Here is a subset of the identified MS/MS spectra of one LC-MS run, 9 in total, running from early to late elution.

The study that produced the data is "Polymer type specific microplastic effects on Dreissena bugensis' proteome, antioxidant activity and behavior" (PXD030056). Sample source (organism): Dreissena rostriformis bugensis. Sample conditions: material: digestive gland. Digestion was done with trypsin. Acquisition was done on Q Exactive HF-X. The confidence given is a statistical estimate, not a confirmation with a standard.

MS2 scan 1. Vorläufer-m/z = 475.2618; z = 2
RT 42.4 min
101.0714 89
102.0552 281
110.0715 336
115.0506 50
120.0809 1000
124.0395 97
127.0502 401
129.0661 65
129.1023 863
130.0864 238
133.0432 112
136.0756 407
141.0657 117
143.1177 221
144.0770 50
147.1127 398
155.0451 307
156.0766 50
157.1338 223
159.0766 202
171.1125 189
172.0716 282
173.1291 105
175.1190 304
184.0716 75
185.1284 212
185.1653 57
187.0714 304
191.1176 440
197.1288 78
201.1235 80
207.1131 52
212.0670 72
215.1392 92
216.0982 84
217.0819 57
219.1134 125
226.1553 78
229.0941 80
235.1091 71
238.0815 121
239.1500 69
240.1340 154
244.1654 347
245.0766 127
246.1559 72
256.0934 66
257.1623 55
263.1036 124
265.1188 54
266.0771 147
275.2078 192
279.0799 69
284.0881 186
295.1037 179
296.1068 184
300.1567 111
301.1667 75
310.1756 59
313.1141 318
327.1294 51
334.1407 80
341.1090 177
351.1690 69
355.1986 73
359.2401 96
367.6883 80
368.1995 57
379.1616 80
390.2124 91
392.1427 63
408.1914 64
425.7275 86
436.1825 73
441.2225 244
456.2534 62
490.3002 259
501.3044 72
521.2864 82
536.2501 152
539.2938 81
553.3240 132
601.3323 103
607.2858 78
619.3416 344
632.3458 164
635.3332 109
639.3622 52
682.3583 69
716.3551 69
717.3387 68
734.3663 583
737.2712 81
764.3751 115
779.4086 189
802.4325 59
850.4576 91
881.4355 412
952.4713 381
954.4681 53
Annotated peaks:
147.11,y1
244.17,y2
501.30,y4
632.35,y5
779.41,y6
390.21,y6^2+
850.46,y7
425.73,y7^2+
171.11,b2
129.10,y1-H2O
130.09,y1-NH3
226.16,y2-H2O
355.20,y3-H2O
143.12,a2
102.06,Imm-E
120.08,Imm-F
Candidates, best first:
1) VAFMKEPK (99%)
Calculated monoisotopic mass: 948.5103 Da | Matched intensity: 27%

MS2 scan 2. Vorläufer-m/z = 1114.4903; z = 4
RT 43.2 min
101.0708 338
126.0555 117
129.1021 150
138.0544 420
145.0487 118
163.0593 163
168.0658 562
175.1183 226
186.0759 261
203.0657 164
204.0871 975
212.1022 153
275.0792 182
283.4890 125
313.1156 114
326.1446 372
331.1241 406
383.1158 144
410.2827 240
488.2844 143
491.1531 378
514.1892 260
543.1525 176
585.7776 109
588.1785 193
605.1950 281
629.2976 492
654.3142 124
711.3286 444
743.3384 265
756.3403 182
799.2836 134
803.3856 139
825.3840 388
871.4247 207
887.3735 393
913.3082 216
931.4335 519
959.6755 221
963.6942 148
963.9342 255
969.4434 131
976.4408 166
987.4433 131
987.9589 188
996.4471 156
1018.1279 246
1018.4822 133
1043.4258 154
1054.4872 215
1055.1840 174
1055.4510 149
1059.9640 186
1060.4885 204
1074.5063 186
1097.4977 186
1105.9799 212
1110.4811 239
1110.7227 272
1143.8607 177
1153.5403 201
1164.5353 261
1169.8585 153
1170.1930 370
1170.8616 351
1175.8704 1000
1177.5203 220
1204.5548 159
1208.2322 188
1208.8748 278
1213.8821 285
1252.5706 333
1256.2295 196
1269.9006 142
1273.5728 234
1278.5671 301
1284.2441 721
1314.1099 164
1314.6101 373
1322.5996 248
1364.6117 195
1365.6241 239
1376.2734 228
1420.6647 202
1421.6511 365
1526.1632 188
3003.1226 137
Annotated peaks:
175.12,y1
629.30,y5
743.34,y6
871.42,y7
585.78,y10^2+
654.31,y11^2+
1421.65,y12
711.33,y12^2+
825.38,y14^2+
931.43,y16^2+
1074.51,y19^2+
1153.54,y21^2+
1314.11,y24^2+
1364.61,y25^2+
1175.87,y32^3+
1213.88,y33^3+
1284.24,y35^3+
203.07,b2
331.12,b3
491.15,b4
605.20,b5
313.12,b3-H2O
588.18,b5-NH3
913.31,b8-NH3
326.14,int NPN
101.07,Imm-Q
1314.61,y24^2+ isotope
Candidates, best first:
1) SDQC(cam)NPNNPSYQGHQTGYTGTGTKPDLDNHGNQKNPNNER (90%)
Calculated monoisotopic mass: 4453.9351 Da | Matched intensity: 39%

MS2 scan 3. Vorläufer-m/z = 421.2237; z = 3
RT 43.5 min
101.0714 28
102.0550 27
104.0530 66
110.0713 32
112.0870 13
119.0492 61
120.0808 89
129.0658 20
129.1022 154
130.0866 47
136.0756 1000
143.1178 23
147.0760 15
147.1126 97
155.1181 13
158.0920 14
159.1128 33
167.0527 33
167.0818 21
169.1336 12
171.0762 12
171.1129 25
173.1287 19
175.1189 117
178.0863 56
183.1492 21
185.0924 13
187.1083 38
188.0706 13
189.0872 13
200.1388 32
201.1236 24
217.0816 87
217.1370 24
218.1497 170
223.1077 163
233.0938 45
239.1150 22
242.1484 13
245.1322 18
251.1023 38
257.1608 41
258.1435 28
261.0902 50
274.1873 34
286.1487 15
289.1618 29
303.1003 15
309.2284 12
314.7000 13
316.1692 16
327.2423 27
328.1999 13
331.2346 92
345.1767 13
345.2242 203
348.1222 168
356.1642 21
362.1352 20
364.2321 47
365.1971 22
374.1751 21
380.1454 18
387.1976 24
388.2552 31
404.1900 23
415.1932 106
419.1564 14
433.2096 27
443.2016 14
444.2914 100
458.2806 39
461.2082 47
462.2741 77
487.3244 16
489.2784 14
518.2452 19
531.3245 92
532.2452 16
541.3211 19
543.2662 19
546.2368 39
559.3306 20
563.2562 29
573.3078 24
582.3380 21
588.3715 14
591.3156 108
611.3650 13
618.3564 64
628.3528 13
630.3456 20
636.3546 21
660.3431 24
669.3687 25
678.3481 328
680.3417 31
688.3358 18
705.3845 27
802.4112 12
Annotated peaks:
147.11,y1
388.26,y3
487.32,y4
588.37,y5
286.15,b2
415.19,b3
546.24,b4
129.10,y1-H2O
130.09,y1-NH3
257.16,y2-H2O
258.14,y2-NH3
387.20,a3
101.07,Imm-Q
102.06,Imm-E
104.05,Imm-M
112.09,Imm-R-NH3
Candidates, best first:
1) REEMQTVLQK (90%)
Calculated monoisotopic mass: 1260.6496 Da | Matched intensity: 14%
Looks chimeric with: KVVMTSSSVAVR [z=3] - y1 175.12, y2 274.19, y3 345.22, y4 444.29, b4 458.28, y5 531.32, b5 559.33, y6 618.36, y7 705.38

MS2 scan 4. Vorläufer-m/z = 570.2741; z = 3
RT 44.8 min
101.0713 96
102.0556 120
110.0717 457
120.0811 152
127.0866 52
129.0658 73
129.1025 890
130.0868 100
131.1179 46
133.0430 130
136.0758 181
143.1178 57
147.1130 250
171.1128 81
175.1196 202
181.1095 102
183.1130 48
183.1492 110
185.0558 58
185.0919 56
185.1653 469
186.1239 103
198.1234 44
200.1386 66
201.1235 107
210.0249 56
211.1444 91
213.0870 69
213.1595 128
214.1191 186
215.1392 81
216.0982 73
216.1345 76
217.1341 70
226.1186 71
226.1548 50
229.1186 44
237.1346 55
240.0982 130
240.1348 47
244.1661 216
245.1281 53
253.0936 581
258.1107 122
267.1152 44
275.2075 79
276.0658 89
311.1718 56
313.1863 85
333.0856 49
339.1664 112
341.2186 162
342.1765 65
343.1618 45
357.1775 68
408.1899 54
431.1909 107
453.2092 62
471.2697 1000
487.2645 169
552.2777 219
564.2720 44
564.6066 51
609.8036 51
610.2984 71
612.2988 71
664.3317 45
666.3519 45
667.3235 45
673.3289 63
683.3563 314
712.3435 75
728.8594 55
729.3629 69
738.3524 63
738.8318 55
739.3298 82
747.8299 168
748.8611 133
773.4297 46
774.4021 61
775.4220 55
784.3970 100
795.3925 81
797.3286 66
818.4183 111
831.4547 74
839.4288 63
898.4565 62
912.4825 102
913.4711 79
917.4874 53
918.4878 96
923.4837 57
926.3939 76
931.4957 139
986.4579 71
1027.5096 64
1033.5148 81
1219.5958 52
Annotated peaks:
175.12,y1
471.27,y4
683.36,y6
342.18,y6^2+
784.40,y7
912.48,y8
728.86,y14^2+
253.09,b2
797.33,b8
564.27,p-H2O^3+
564.61,p-NH3^3+
431.19,int DPFA
101.07,Imm-Q
110.07,Imm-H
120.08,Imm-F
729.36,y14^2+ isotope
Candidates, best first:
1) HDPFADGGKTPDPQAR (90%)
Calculated monoisotopic mass: 1707.7965 Da | Matched intensity: 29%

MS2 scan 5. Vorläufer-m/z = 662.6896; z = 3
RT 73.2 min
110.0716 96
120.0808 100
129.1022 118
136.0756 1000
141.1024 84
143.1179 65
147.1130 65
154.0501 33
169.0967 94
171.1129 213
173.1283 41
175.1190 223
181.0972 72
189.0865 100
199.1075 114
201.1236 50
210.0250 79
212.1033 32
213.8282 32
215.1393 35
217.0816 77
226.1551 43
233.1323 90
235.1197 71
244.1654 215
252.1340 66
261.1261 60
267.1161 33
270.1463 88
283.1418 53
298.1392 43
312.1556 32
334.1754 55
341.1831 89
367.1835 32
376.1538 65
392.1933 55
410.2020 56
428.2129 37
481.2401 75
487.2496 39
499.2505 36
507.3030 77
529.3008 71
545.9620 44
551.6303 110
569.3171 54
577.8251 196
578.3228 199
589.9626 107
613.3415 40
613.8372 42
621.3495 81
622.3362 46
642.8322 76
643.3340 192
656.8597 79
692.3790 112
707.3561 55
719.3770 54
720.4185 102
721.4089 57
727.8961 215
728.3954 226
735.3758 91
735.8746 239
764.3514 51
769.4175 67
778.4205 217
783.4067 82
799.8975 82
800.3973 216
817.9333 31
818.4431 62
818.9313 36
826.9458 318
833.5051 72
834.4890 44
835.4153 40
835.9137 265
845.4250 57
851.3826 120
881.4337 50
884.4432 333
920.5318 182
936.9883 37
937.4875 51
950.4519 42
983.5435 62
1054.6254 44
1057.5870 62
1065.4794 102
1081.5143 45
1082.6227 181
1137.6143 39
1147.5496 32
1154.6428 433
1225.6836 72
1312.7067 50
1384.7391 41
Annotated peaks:
175.12,y1
507.30,y4
621.35,y5
720.42,y6
833.51,y7
920.53,y8
1057.59,y9
529.30,y9^2+
1154.64,y10
577.83,y10^2+
1225.68,y11
613.34,y11^2+
1312.71,y12
656.86,y12^2+
692.38,y13^2+
727.90,y14^2+
778.42,y15^2+
826.95,y16^2+
551.63,y16^3+
936.99,y18^2+
171.11,b2
334.18,b3
1137.61,y10-NH3
569.32,y10-NH3^2+
719.38,y14-NH3^2+
769.42,y15-H2O^2+
817.93,y16-H2O^2+
143.12,a2
141.10,int AP-CO
169.10,int AP
173.13,int SI-CO
181.10,int PT-H2O
199.11,int PT
201.12,int SI
235.12,int PH
252.13,int PTA-H2O
270.15,int PTA
341.18,int PTAA
428.21,int PTAAS
499.25,int PTAASA
110.07,Imm-H
120.08,Imm-F
136.08,Imm-Y
578.32,y10^2+ isotope
728.40,y14^2+ isotope
937.49,y18^2+ isotope
Candidates, best first:
1) IGYPTAASAPHSIVNGFKR (99%)
Calculated monoisotopic mass: 1985.0483 Da | Matched intensity: 57%

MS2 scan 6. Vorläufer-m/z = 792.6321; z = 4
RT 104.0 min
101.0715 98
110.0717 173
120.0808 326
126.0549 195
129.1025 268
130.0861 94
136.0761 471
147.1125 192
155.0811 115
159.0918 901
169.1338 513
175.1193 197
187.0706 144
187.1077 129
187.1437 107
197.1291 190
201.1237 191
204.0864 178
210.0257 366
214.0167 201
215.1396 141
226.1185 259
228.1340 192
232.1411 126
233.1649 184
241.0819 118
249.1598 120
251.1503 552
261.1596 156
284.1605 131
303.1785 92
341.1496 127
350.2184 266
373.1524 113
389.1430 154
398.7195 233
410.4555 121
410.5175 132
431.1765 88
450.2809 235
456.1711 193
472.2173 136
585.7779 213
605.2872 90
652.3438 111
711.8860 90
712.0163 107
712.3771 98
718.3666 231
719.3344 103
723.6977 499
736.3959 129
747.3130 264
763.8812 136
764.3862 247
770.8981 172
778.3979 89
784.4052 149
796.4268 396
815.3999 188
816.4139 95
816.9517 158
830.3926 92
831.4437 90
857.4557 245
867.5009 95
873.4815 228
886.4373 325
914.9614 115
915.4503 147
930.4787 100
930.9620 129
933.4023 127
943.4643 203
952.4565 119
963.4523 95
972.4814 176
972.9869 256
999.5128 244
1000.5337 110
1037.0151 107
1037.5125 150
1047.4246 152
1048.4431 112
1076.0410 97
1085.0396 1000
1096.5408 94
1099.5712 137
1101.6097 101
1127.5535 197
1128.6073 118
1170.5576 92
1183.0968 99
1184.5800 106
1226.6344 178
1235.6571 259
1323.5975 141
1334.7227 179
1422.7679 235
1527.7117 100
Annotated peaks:
175.12,y1
450.28,y3
652.34,y5
815.40,y6
886.44,y7
999.51,y8
1226.63,y10
1422.77,y12
711.89,y12^2+
857.46,y15^2+
914.96,y16^2+
972.48,y17^2+
1085.04,y19^2+
723.70,y19^3+
1183.10,y21^2+
1037.51,y27^3+
187.07,b2
373.15,b3
1076.04,y19-H2O^2+
389.14,int WSD
431.18,int SDVE
456.17,int PQDD
101.07,Imm-Q
110.07,Imm-H
120.08,Imm-F
136.08,Imm-Y
159.09,Imm-W
972.99,y17^2+ isotope
Candidates, best first:
1) GEWSDVEPVPQDDGPHPVVQIAYSDKFR (99%)
Calculated monoisotopic mass: 3166.4996 Da | Matched intensity: 37%

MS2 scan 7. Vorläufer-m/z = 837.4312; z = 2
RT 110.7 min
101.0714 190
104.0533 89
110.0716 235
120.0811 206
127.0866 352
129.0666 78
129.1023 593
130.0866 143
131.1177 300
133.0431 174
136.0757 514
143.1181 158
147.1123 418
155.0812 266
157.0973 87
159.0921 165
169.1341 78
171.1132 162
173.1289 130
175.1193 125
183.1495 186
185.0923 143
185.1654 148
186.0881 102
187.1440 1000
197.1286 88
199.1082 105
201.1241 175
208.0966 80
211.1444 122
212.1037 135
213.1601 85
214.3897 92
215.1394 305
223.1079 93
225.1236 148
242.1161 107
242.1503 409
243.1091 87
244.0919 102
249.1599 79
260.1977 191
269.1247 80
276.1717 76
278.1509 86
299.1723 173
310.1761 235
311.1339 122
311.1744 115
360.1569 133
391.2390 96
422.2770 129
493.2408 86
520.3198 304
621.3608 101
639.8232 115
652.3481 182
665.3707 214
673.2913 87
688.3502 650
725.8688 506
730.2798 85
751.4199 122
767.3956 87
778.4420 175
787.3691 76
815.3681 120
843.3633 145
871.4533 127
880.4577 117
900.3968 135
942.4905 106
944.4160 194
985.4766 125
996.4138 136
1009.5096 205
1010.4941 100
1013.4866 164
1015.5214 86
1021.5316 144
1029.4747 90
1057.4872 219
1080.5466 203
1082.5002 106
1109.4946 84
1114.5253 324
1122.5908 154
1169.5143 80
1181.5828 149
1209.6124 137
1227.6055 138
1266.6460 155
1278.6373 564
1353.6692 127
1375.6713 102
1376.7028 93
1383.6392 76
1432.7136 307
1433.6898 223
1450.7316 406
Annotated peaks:
147.11,y1
260.20,y2
391.24,y3
652.35,y5
751.42,y6
880.46,y7
1009.51,y8
1080.55,y9
1181.58,y10
1278.64,y11
639.82,y11^2+
1375.67,y12
688.35,y12^2+
1432.71,y13
242.15,b2
299.17,b3
665.37,b7
129.10,y1-H2O
130.09,y1-NH3
225.12,b2-NH3
101.07,Imm-Q
104.05,Imm-M
120.08,Imm-F
Candidates, best first:
1) LQGPPTAEEVNFMLK (99%)
Calculated monoisotopic mass: 1672.8494 Da | Matched intensity: 31%

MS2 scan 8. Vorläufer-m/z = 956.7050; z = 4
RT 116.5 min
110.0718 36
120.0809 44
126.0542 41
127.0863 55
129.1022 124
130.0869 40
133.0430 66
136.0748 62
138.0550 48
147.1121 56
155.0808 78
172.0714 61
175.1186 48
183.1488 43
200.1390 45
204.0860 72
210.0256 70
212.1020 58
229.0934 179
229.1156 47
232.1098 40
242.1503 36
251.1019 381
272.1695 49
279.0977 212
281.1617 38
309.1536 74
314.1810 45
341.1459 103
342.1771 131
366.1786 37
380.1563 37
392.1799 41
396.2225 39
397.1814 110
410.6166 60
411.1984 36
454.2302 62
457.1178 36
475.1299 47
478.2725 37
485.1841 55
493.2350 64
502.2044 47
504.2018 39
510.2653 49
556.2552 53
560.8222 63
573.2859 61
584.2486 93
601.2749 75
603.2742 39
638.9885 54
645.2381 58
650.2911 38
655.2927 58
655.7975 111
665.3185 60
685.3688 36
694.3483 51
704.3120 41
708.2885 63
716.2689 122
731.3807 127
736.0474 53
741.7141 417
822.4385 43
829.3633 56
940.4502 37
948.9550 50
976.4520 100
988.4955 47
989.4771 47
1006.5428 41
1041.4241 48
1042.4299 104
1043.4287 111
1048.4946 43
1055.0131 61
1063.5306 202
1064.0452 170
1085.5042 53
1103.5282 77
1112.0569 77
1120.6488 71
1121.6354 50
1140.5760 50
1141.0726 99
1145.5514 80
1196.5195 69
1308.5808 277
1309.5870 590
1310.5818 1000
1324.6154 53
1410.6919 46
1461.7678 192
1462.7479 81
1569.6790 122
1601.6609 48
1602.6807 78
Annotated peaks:
147.11,y1
478.27,y4
694.35,y6
822.44,y7
1120.65,y10
560.82,y10^2+
1461.77,y13
731.38,y13^2+
638.99,y17^3+
1063.53,y19^2+
1112.06,y20^2+
741.71,y20^3+
1140.58,y21^2+
279.10,b2
392.18,b3
493.24,b4
1601.66,b14
129.10,y1-H2O
130.09,y1-NH3
1055.01,y19-NH3^2+
251.10,a2
309.15,int PPN
341.15,int NPE
366.18,int GPPN
454.23,int PENL
110.07,Imm-H
120.08,Imm-F
136.07,Imm-Y
1141.07,y21^2+ isotope
Candidates, best first:
1) DYLTDFSDHYSSLGPPNPENLPEDGKLKSEVMTK (90%)
Calculated monoisotopic mass: 3822.7935 Da | Matched intensity: 32%

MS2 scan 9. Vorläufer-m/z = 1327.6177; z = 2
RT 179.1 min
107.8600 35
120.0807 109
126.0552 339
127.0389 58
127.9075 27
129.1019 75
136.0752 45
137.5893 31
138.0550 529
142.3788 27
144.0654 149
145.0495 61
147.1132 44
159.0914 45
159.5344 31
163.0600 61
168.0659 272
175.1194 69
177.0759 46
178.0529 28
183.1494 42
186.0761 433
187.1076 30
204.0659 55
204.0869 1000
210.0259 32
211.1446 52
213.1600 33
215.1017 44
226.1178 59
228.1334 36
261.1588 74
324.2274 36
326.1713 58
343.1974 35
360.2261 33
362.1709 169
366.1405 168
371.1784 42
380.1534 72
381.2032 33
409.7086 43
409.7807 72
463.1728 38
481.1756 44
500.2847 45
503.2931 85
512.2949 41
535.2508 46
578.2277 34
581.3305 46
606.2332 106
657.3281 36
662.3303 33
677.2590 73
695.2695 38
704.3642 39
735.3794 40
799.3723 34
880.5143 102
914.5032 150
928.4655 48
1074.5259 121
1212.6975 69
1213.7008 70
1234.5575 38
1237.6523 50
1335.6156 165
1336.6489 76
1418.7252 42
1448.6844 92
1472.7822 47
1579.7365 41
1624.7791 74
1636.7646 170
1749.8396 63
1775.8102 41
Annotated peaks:
175.12,y1
503.29,y5
914.50,y9
1074.53,y10
1234.56,y11
1335.62,y12
1448.68,y13
1579.74,y14
1636.76,y15
1749.84,y16
215.10,b2
362.17,b3
695.27,b6
677.26,b6-H2O
187.11,a2
324.23,int PIL
326.17,int DPI
481.18,int FMSD
120.08,Imm-F
Candidates, best first:
1) DVFMSDPILGMITC(cam)C(cam)PSNLGTGLR (90%)
Calculated monoisotopic mass: 2653.2372 Da | Matched intensity: 23%